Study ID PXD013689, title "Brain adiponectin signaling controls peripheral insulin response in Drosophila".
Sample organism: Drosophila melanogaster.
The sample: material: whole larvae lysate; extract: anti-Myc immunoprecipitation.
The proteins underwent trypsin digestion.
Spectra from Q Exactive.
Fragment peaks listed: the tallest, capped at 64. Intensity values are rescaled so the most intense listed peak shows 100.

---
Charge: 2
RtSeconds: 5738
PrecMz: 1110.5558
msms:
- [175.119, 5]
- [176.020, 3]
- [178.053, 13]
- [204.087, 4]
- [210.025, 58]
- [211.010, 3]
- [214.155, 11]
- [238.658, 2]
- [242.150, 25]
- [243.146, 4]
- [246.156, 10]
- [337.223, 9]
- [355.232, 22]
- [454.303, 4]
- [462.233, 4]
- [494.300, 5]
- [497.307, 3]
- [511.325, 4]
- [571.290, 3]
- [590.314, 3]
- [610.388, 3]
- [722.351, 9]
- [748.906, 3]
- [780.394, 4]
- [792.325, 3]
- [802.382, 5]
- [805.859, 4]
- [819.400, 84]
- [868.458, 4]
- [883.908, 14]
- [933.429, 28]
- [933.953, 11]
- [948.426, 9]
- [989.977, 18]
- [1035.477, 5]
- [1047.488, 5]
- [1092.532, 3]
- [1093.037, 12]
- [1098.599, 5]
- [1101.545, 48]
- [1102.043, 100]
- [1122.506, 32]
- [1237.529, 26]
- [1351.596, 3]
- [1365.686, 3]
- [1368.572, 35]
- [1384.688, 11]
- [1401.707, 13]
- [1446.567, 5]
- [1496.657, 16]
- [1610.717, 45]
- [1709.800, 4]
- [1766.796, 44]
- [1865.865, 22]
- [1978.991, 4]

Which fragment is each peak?
y1 +R (175.12); y2 +A (246.16); y4 +SE (462.23); y6 +PY (722.35); y7 +P (819.40); y8 +E (948.43); y9 +S (1035.48); y10 +S (1122.51); y11 +D (1237.53); y12 +M (1368.57); y13 +K (1496.66); y14 +N (1610.72); y14++ (805.86); y15 +V (1709.80); y16 +G (1766.80); y16++ (883.91); y17 +V (1865.87); y17++ (933.43); y18 +I (1978.99); y18++ (989.98); b2 +QL (242.15); b3 +I (355.23); b4 +V (454.30); b5 +G (511.33); b6 +V (610.39); b10 (1098.60); b13 +SSE (1401.71); y7-NH3 (802.38); b3-H2O (337.22); b5-NH3 (494.30); b13-NH3 (1384.69); a2 (214.16); precursor-H2O++ (1101.55); precursor-NH3++ (1102.04); internal NK (243.15)

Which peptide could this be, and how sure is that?
QLIVGVNKMDSSEPPYSEAR
ID confidence: 0.99